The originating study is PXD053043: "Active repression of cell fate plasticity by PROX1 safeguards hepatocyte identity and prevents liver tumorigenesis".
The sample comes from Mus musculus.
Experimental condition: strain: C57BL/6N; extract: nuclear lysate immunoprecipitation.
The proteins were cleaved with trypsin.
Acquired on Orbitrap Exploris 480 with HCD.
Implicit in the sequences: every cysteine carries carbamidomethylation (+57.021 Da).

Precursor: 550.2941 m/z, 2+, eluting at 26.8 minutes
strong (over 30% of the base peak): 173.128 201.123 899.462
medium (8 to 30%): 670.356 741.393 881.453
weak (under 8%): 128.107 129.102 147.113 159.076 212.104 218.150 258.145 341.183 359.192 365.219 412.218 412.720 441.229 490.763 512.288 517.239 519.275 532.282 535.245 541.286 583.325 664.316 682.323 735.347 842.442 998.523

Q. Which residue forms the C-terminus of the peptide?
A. Lysine, written K.

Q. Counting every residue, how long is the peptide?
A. 11 residues in total.

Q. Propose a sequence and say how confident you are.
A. {"TVGTASAFFAK": "confident, 99%"}

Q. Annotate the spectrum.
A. {"y9": 899.46, "a2": 173.13, "b2": 201.12, "y7": 741.39, "y9-H2O": 881.45, "y6": 670.36, "y8": 842.44, "y9-H2O++": 441.23, "b3": 258.15, "y3": 365.22, "p-H2O++": 541.29, "y4": 512.29, "y5": 583.33, "y10-H2O++": 490.76, "y1-H2O": 129.10, "y2": 218.15, "y10": 998.52, "b4": 359.19, "y1": 147.11, "y8-H2O++": 412.72, "int(GT)": 159.08, "b5-H2O": 412.22, "b4-H2O": 341.18}

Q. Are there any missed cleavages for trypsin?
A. Zero.

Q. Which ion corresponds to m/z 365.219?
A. The ion y3 accounts for m/z 365.219: the last 3 residues (FAK), charge 1+.